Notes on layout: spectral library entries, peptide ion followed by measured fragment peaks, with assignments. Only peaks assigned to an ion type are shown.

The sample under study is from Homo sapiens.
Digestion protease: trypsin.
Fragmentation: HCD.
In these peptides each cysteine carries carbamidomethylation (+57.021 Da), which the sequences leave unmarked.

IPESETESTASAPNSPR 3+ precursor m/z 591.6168
159.0772;3 = internal AS / 285.6543;32 = y5^2 / 321.1729;5 = y6^2 / 473.2473;5 = y4 / 553.2761;3 = y5-NH3 / 570.3018;100 = y5 / 585.6099;5 = precursor-H2O^3 / 641.3390;13 = y6
657.3062;3 = b6 / 728.3708;37 = y7 / 786.3524;8 = b7 / 799.4068;9 = y8 / 855.3704;8 = b8-H2O / 873.3932;5 = b8 / 956.4233;11 = b9-H2O / 974.4312;4 = b9
1045.4739;3 = b10 / 1114.4969;13 = b11-H2O
Confidence: almost certain

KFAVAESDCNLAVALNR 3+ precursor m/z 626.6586
402.2462;14 = y3 / 446.2784;14 = b4 / 473.2833;63 = y4 / 517.3129;8 = b5 / 572.3516;93 = y5 / 643.3883;100 = y6 / 646.3586;16 = b6 / 756.4725;13 = y7
848.4206;13 = b8 / 870.5167;9 = y8 / 1008.4484;12 = b9 / 1122.4857;36 = b10
Confidence: almost certain

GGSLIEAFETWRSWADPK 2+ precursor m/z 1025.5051
101.1079;2 = immonium K / 120.0811;2 = immonium F / 129.1025;12 = y1-H2O / 130.0865;3 = y1-NH3 / 147.1129;10 = y1 / 202.0824;4 = b3 / 226.1552;12 = y2-H2O / 244.1658;100 = y2
287.1718;6 = a4 / 297.1559;7 = b4-H2O / 315.1664;9 = b4 / 359.1923;3 = y3 / 400.2557;3 = a5 / 428.2528;2 = b5 / 430.2290;2 = y4 / 616.2950;2 = internal WRSW
628.3315;2 = b7 / 703.3392;2 = y6 / 859.4413;2 = y7 / 1017.0004;2 = precursor-NH3^2 / 1045.5221;2 = y8 / 1146.5723;3 = y9 / 1275.6157;2 = y10 / 1422.6810;3 = y11
1493.7089;4 = y12 / 1622.7686;4 = y13 / 1735.8425;2 = y14 / 1806.8452;24 = b16 / 1807.8488;32 = b16 M+1
Confidence: almost certain

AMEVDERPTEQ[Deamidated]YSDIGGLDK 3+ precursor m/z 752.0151
203.0851;28 = b2 / 261.0902;13 = internal ME / 262.1405;16 = y2 / 332.1291;20 = b3 / 432.2439;8 = y4 / 489.2676;25 = y5 / 602.3516;32 = y6 / 717.3751;9 = y7
804.4078;25 = y8 / 845.9011;8 = y15-H2O^2 / 846.4002;10 = y15-NH3^2 / 854.9041;47 = y15^2 / 912.4167;51 = y16^2 / 961.9512;63 = y17^2 / 967.4738;17 = y9 / 1017.4618;20 = y18-H2O^2
1026.4711;100 = y18^2 / 1423.6461;4 = y13 / 1450.5938;13 = b12
Confidence: almost certain